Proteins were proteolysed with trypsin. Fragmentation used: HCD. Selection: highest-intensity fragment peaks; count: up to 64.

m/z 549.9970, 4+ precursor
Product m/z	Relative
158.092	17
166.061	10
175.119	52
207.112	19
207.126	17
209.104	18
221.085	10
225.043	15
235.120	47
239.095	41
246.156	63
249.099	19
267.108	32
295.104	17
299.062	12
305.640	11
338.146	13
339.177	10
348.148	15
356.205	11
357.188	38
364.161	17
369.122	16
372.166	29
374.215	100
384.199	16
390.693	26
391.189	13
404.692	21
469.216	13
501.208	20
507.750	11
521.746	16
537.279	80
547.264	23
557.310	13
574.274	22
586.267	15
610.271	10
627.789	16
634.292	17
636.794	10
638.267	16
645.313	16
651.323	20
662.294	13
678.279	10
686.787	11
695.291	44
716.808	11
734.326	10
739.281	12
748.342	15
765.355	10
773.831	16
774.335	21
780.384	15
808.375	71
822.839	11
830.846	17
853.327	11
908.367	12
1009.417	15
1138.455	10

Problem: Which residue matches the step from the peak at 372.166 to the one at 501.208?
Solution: Gap 129.042: glutamate (E), residue mass 129.043.

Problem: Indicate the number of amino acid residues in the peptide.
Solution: A total of 18 residues.

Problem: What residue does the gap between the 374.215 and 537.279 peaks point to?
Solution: The gap is 163.064, which matches tyrosine (Y), residue mass 163.063.

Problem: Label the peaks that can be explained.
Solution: y1 +R 175.119; y2 +A 246.156; y3 +Q 374.215; y4 +Y 537.279; y5 +N 651.323; y6 +N 765.355; b3 +YAH 372.166; b4 +E 501.208; b5 +H 638.267; b6 +G 695.291; b6++ 348.148; b7 +I 808.375; b7++ 404.692; b9++ +PH 521.746; b10++ +E 586.267; b11++ +T 636.794; b12++ +C[Carbamidomethyl] 716.808; b13++ +N 773.831; b14++ +N 830.846; y1-NH3 158.092; y3-H2O 356.205; y3-NH3 357.188; y5-NH3 634.292; y6-NH3 748.342; y7-NH3 908.367; y8-NH3 1009.417; y9-NH3 1138.455; y11-NH3++ 686.787; b11-H2O++ 627.789; a2 207.112; a5 610.271; a7 780.384; int(PH-CO) 207.126; int(AH) 209.104; int(PH) 235.120; int(HE-H2O) 249.099; int(HE) 267.108; int(AHE) 338.146; int(PHE) 364.161; int(PHETC[Carbamidomethyl]N) 739.281; b13++ M+1 774.335

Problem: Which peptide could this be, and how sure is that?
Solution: YAHEHGIPHETC[Carbamidomethyl]NNYQAR
Probability: 99%
Next best: none

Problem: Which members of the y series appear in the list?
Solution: y1, y2, y3, y4, y5 and y6.

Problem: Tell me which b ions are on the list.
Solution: b3, b4, b5, b6, b7, b9, b10, b11, b12, b13 and b14.